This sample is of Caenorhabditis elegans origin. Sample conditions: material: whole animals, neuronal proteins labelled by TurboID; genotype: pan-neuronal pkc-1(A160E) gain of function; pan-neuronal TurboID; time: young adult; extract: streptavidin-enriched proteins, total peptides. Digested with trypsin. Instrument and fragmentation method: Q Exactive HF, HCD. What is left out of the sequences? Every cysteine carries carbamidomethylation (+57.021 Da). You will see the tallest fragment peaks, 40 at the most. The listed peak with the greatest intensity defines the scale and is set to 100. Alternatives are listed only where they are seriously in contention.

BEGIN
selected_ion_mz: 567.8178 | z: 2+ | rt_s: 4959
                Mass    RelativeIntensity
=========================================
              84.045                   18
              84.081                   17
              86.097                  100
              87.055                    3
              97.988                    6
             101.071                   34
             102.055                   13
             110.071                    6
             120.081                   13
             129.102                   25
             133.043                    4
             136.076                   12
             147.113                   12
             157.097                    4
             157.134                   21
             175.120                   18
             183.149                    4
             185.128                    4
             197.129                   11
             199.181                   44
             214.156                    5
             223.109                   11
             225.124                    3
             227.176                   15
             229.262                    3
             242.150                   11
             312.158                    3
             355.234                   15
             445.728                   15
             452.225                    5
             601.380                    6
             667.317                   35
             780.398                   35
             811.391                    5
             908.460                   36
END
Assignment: LLQISQNYR - 99%
Formula: C50H83N15O15; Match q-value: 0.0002; Protein's organism: Caenorhabditis elegans; Order not shown by the fragments: S5-Q6, N7-Y8
Annotated peaks: Q-NH3 immonium = 84.045, L/I immonium = 86.097, N immonium = 87.055, Q immonium = 101.071, Y immonium = 136.076, y1 = 175.120, a2 = 199.181, internal LQ-CO = 214.156, b2 = 227.176, internal LQ = 242.150, b3 = 355.234, y7-H2O²⁺ = 445.728, y3 = 452.225, y5 = 667.317, y6 = 780.398, y7 = 908.460